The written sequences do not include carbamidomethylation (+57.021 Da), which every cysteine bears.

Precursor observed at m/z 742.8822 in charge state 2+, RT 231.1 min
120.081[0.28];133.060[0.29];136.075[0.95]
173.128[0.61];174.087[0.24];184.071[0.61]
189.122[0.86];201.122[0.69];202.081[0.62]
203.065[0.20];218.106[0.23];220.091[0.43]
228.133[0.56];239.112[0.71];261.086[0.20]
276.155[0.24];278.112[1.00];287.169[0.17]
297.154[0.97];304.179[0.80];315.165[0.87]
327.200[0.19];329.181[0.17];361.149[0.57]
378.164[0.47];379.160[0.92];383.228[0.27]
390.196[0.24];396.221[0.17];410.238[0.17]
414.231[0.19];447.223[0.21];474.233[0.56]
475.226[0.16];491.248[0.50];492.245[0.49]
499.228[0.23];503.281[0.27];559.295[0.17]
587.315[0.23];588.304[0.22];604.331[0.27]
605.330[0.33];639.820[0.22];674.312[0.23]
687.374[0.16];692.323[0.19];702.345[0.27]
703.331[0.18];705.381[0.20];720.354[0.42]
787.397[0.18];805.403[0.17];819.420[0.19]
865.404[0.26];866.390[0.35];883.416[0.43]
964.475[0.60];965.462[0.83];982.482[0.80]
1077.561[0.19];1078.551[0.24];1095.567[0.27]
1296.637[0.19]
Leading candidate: YNTLLDYVINSLG 99%
Chemical formula: C68H105N15O22
Calculated mass: 1483.7559 Da
Bonds covered: 10 of 12
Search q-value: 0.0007
Stretches of unproven order: Y1-N2, L12-G13
Identified fragments: 136.075 Imm-Y; 173.128 internal SL-CO; 174.087 internal NS-CO; 184.071 internal NS-H2O; 189.122 y2; 201.122 internal SL; 202.081 internal NS; 228.133 internal IN; 261.086 b2-NH3; 276.155 y3; 278.112 b2; 297.154 internal INS-H2O; 315.165 internal INS; 327.200 internal VIN; 329.181 internal NTL; 361.149 b3-H2O; 378.164 internal DYV; 379.160 b3; 390.196 y4; 414.231 internal VINS; 474.233 b4-H2O; 491.248 internal LDYV; 492.245 b4; 503.281 y5; 587.315 b5-H2O; 588.304 b5-NH3; 605.330 b5; 702.345 b6-H2O; 703.331 b6-NH3; 720.354 b6; 865.404 b7-H2O; 866.390 b7-NH3; 883.416 b7; 964.475 b8-H2O; 965.462 b8-NH3; 982.482 b8; 1077.561 b9-H2O; 1078.551 b9-NH3; 1095.567 b9; 1296.637 b11

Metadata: Recorded for this sample: organism: Synechococcus; treatment: cyanophage infection. Proteins were proteolysed with trypsin. Mass spectrometer: Q Exactive. Fragmentation method: HCD.